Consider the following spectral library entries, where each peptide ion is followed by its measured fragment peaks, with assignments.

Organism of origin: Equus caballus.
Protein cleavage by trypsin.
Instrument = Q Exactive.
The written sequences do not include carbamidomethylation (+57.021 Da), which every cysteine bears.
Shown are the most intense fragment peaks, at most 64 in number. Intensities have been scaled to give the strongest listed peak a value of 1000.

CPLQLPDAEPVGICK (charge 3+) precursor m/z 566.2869
- [101.072,138] (immonium Q)
- [102.056,764] (immonium E)
- [110.072,507]
- [119.082,89]
- [120.081,771]
- [129.066,79]
- [129.103,435] (y1-H2O)
- [130.087,206] (y1-NH3)
- [133.043,431] (a1)
- [136.076,233]
- [141.066,68]
- [143.118,317]
- [146.060,292]
- [147.113,236] (y1)
- [159.077,78]
- [159.092,69]
- [163.112,68]
- [169.134,632]
- [171.113,180]
- [175.119,134]
- [176.107,71]
- [183.150,134]
- [185.092,122]
- [197.129,301]
- [201.087,148]
- [201.124,70]
- [211.145,110]
- [213.087,567]
- [221.129,99]
- [238.119,86]
- [242.114,64]
- [242.151,107]
- [254.150,432] (int PVG)
- [258.091,113] (b2)
- [274.122,67]
- [284.125,284] (int PDA)
- [289.134,131] (y2-H2O)
- [290.117,90] (y2-NH3)
- [307.144,1000] (y2)
- [331.144,134] (int GIC)
- [337.189,275] (y6 2+)
- [339.203,324] (int PLQ)
- [339.240,252]
- [353.165,77] (b3-H2O)
- [367.235,132] (int PVGI)
- [371.176,468] (b3)
- [388.202,173]
- [413.167,84] (int PDAE)
- [420.229,97] (y3)
- [444.155,64]
- [452.288,114] (int PLQL)
- [477.250,662] (y4)
- [481.225,78] (b4-H2O)
- [482.207,108] (b4-NH3)
- [499.235,613] (b4)
- [572.353,155]
- [576.319,291] (y5)
- [584.324,178] (a5)
- [595.291,77] (b5-NH3)
- [612.319,410] (b5)
- [671.422,75]
- [673.371,726] (y6)
- [824.398,175] (b7)
- [834.484,75]
Estimated probability: 99%

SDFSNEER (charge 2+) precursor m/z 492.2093
- [101.072,153]
- [103.055,58]
- [105.066,97]
- [110.072,45]
- [115.051,156]
- [120.081,1000] (immonium F)
- [129.066,154]
- [129.103,216]
- [130.087,64]
- [131.082,75]
- [136.076,43]
- [147.113,68]
- [155.082,73]
- [157.061,282]
- [157.134,106]
- [175.072,188] (a2)
- [175.119,241] (y1)
- [200.104,86]
- [202.082,40] (int SN)
- [203.067,135] (b2)
- [207.113,43] (int FS-CO)
- [216.098,76]
- [235.108,96] (int FS)
- [273.120,62]
- [304.162,149] (y2)
- [331.198,155]
- [433.206,54] (y3)
- [544.284,51]
- [547.249,126] (y4)
- [634.281,435] (y5)
- [781.349,154] (y6)
- [945.534,55]
Estimated probability: 99%

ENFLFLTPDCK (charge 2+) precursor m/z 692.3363
- [102.055,107] (a1)
- [103.055,39]
- [110.072,96]
- [115.087,35]
- [120.081,1000] (immonium F)
- [129.103,250] (y1-H2O)
- [130.087,52] (y1-NH3)
- [133.043,80] (immonium C(cam))
- [136.076,96]
- [147.113,91] (y1)
- [157.061,34]
- [163.112,48]
- [171.113,56] (int TP-CO)
- [175.119,78]
- [181.061,74]
- [181.097,30] (int TP-H2O)
- [197.129,35] (int LT-H2O)
- [198.087,34]
- [199.072,114]
- [199.108,54] (int TP)
- [209.056,71]
- [213.087,98] (int PD)
- [215.139,50] (int LT)
- [216.098,72] (a2)
- [226.082,348] (b2-H2O)
- [226.119,38]
- [226.155,36]
- [227.066,63] (b2-NH3)
- [230.113,33]
- [233.165,167] (int FL-CO)
- [234.124,45] (int NF-CO)
- [244.093,618] (b2)
- [244.166,115]
- [261.160,174] (int FL)
- [262.120,33] (int NF)
- [272.106,34]
- [289.133,95] (y2-H2O)
- [290.117,54] (y2-NH3)
- [307.144,781] (y2)
- [314.134,32] (int TPD)
- [328.130,107]
- [345.124,43]
- [345.156,170]
- [345.224,36]
- [362.207,48] (int FLT)
- [373.118,155] (int PDC)
- [373.151,219] (b3-H2O)
- [375.204,44] (int NFL)
- [391.129,54]
- [391.162,205] (b3)
- [422.171,157] (y3)
- [441.214,36]
- [458.241,36]
- [459.222,53]
- [486.237,42] (b4-H2O)
- [501.213,74] (y4-H2O)
- [519.224,800] (y4)
- [576.247,34]
- [602.260,52] (y5-H2O)
- [620.271,237] (y5)
- [715.342,32] (y6-H2O)
- [733.355,83] (y6)
- [880.423,122] (y7)
- [993.513,35] (y8)
Estimated probability: 99%

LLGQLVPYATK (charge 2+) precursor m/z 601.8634
- [101.072,233] (immonium Q)
- [102.056,420]
- [110.072,561]
- [120.081,452]
- [127.087,64]
- [129.066,54]
- [129.103,410] (y1-H2O)
- [130.087,158] (y1-NH3)
- [136.076,180] (immonium Y)
- [140.071,57]
- [143.118,93]
- [147.113,263] (y1)
- [155.082,163]
- [158.092,77]
- [159.092,49]
- [169.061,121]
- [173.093,342]
- [173.129,48]
- [175.119,197]
- [176.107,55]
- [185.165,56]
- [186.088,433]
- [197.129,63]
- [199.108,73]
- [199.181,988] (a2)
- [201.088,115]
- [201.124,102]
- [209.104,58]
- [213.160,62]
- [221.129,291]
- [227.103,59]
- [227.176,275] (b2)
- [233.129,155]
- [240.135,57]
- [242.150,50]
- [246.128,75]
- [248.161,142] (y2)
- [249.124,80]
- [254.150,60]
- [261.124,227]
- [271.177,74]
- [284.197,51] (b3)
- [285.135,61]
- [299.172,519] (int LGQ)
- [301.187,47] (y3-H2O)
- [314.208,54]
- [319.198,284] (y3)
- [324.131,55]
- [332.161,326] (int PYA)
- [342.130,83]
- [353.219,46]
- [384.261,55] (a4)
- [398.241,50] (int GQLV)
- [412.257,63] (b4)
- [415.198,57]
- [433.209,117] (int PYAT)
- [482.263,93] (y4)
- [499.763,68]
- [523.301,65]
- [561.305,83] (y5-H2O)
- [579.315,1000] (y5)
- [678.384,176] (y6)
- [791.468,128] (y7)
- [976.548,129] (y9)
Estimated probability: 99%

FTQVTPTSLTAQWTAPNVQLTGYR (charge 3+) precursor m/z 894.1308
- [101.072,439] (immonium Q)
- [120.081,341] (immonium F)
- [129.103,52]
- [130.065,418]
- [132.081,91]
- [136.076,62] (immonium Y)
- [145.097,39] (int TA-CO)
- [159.092,613] (immonium W)
- [171.113,46] (int TP-CO)
- [173.092,65] (int TA)
- [175.119,145] (y1)
- [176.107,87]
- [183.113,53] (int VT-H2O)
- [184.108,47] (int PN-CO)
- [199.108,76] (int TP)
- [200.103,63] (int AQ)
- [200.140,65] (int QV-CO)
- [201.124,59] (int VT)
- [212.103,267] (int PN)
- [221.129,105] (a2)
- [228.135,79] (int QV)
- [230.114,117] (int TQ)
- [231.113,148] (b2-H2O)
- [249.124,109] (b2)
- [253.097,45]
- [266.150,39]
- [268.129,107] (int PTS-H2O)
- [270.124,78]
- [284.161,55]
- [286.140,50] (int PTS)
- [301.151,50] (int TAQ)
- [311.172,178] (int PNV)
- [312.156,62]
- [329.182,83] (int TQV)
- [359.172,214] (b3-H2O)
- [377.182,186] (b3)
- [381.214,56]
- [395.205,88] (y3)
- [399.223,51] (int VTPT)
- [422.203,40]
- [439.231,83] (int PNVQ)
- [448.256,44] (a4)
- [476.252,89] (b4)
- [482.262,116]
- [496.252,135] (y4)
- [500.273,69] (int PTSLT)
- [524.284,99] (y9 2+)
- [535.290,52]
- [553.299,45]
- [559.288,63] (b5-H2O)
- [571.309,38] (int PTSLTA)
- [577.299,97] (b5)
- [583.311,40]
- [609.336,110] (y5)
- [699.368,94]
- [737.395,176] (y6)
- [836.462,95] (y7)
- [950.507,88] (y8)
- [1030.532,57] (y9-NH3)
- [1047.559,1000] (y9)
- [1118.597,315] (y10)
- [1219.645,356] (y11)
- [1405.725,157] (y12)
- [1533.789,38] (y13)
Estimated probability: 99%

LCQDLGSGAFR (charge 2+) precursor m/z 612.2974
- [101.072,527] (immonium Q)
- [102.056,109]
- [105.066,82]
- [110.072,472]
- [115.087,103]
- [116.017,109]
- [117.066,158]
- [120.081,320] (immonium F)
- [129.066,251]
- [129.103,313]
- [130.087,185]
- [131.118,1000]
- [133.043,583] (immonium C(cam))
- [136.076,843]
- [141.066,106]
- [143.118,409]
- [144.012,88]
- [147.113,241]
- [157.134,332]
- [158.093,78] (y1-NH3)
- [159.092,109]
- [162.088,107]
- [175.119,545] (y1)
- [178.065,267]
- [181.061,117]
- [193.098,102]
- [197.129,90]
- [198.088,87] (int SGA-H2O)
- [201.124,81]
- [204.135,91]
- [215.140,117]
- [216.099,125] (int SGA)
- [223.156,80]
- [228.098,95]
- [240.098,89]
- [244.093,93]
- [244.166,123]
- [246.128,283] (a2)
- [249.161,112]
- [256.202,86]
- [257.096,191]
- [272.071,107]
- [273.120,396] (int GSGA)
- [274.122,542] (b2)
- [289.097,215]
- [305.162,166] (y2-NH3)
- [322.188,82] (y2)
- [355.070,108]
- [357.177,100] (int QDL)
- [387.097,84]
- [404.124,307] (int CQD)
- [436.184,184]
- [450.247,209] (y4)
- [466.734,78] (y9-H2O 2+)
- [537.278,233] (y5)
- [549.270,82]
- [594.301,984] (y6)
- [707.385,832] (y7)
- [822.411,736] (y8)
- [871.436,148]
- [932.457,104] (y9-H2O)
- [933.447,343] (y9-NH3)
- [950.470,759] (y9)
- [1110.499,92] (y10)
Estimated probability: 99%